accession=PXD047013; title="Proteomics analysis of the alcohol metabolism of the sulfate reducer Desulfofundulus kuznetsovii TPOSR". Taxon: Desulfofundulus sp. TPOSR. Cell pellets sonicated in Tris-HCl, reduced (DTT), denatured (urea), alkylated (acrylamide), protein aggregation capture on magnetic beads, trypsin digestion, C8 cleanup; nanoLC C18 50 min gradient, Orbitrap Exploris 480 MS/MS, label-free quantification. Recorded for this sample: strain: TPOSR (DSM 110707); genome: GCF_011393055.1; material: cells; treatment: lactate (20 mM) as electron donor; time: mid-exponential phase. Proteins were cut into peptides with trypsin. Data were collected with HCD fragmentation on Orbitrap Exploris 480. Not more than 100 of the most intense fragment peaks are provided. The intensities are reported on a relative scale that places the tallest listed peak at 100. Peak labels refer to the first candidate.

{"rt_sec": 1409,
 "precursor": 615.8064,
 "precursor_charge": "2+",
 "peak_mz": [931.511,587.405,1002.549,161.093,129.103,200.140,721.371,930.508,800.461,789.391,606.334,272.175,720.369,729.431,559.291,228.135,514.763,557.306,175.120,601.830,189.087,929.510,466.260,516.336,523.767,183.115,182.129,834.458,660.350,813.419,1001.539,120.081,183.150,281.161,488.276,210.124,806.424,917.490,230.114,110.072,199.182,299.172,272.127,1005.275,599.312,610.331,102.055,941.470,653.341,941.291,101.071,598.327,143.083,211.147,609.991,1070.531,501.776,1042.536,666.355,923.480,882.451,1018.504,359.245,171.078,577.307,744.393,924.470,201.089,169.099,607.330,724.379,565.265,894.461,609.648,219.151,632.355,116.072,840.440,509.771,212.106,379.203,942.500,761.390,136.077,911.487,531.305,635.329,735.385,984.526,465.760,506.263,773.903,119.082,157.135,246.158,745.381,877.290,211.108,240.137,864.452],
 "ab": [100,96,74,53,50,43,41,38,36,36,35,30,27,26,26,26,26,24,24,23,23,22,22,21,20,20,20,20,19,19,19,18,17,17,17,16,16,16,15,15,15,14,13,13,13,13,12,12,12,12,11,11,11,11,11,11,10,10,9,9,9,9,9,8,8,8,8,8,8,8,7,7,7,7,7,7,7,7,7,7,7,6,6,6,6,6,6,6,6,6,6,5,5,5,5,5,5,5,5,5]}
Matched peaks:
* 161.09 = y2 +AA
* 666.36 = y6
* 813.42 = y7 +F
* 1042.54 = y9 +TQ
* 189.09 = b2 +TS
* 565.27 = b5 +TQF
* 840.44 = b7 +KF
* 941.47 = b8 +T
* 1070.53 = b9 +E
* 143.08 = y2-H2O
* 171.08 = b2-H2O
* 272.13 = b3-H2O
* 923.48 = b8-H2O
* 924.47 = b8-NH3
* 101.07 = Q immonium
* 102.06 = E immonium
* 120.08 = F immonium
Proposed peptide: TSTQFKFTEAA (70%)
Precursor neutral mass: 1229.598 Da